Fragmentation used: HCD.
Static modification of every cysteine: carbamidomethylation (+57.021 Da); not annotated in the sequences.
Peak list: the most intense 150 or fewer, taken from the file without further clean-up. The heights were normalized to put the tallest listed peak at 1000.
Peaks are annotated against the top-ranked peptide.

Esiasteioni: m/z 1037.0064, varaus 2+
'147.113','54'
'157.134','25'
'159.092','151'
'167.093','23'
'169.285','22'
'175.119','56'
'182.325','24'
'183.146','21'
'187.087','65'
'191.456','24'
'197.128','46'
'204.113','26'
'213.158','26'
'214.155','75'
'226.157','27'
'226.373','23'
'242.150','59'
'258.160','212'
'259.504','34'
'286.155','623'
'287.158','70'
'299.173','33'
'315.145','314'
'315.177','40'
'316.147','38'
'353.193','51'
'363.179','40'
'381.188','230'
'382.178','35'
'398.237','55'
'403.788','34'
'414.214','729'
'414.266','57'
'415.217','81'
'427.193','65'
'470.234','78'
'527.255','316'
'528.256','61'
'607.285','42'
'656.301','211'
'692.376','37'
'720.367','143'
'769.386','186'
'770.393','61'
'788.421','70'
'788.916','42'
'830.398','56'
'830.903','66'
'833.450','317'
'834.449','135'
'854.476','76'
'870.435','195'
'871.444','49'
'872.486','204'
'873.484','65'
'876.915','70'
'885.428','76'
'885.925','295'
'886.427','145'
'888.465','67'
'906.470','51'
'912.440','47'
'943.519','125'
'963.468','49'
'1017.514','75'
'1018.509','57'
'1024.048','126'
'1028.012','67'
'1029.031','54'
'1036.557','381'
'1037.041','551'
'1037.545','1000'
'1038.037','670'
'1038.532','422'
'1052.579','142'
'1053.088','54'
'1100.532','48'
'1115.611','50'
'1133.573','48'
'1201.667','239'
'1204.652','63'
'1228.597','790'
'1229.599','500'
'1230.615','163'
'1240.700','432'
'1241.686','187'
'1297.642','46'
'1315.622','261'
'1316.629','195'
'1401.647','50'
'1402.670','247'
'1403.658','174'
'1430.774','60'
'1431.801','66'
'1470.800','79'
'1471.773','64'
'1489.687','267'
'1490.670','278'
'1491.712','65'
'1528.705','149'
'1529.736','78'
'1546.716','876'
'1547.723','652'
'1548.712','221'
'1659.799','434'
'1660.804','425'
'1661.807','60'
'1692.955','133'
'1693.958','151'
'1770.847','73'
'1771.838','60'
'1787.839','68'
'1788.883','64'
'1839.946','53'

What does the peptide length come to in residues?
It contains 19 residues.

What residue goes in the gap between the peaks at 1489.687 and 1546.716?
Observed 57.029, residue mass 57.021, matched to glycine (G).

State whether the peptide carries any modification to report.
Modifications to report: none.

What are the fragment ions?
470.234: y4
527.255: y5 +G
656.301: y6 +E
769.386: y7 +L
870.435: y8 +T
1017.514: y9 +F
1228.597: y11 +PN
1315.622: y12 +S
1402.670: y13 +S
1489.687: y14 +S
1546.716: y15 +G
1659.799: y16 +L
830.398: y16^2
1787.839: y17 +Q
286.155: b2 +VW
414.214: b3 +Q
1297.642: y12-18
1528.705: y15-18
1770.847: y17-17
885.428: y17-18^2
885.925: y17-17^2
1529.736: b14-17
258.160: a2
1028.012: prec-18^2
214.155: internal-QL-28
242.150: internal-QL
299.173: internal-QLG
315.145: internal-WQ
159.092: Imm-W
287.158: b2 13C
316.147: internal-WQ 13C
415.217: b3 13C
528.256: y5 13C
770.393: y7 13C
830.903: y16^2 13C
871.444: y8 13C
886.427: y17-17^2 13C
1018.509: y9 13C
1229.599: y11 13C
1316.629: y12 13C
1547.723: y15 13C
1660.804: y16 13C
1661.807: y16 13C2
1771.838: y17-17 13C

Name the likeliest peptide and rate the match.
1) VWQLGSSSPNFTLEGHEKG 0.99

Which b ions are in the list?
b2 and b3.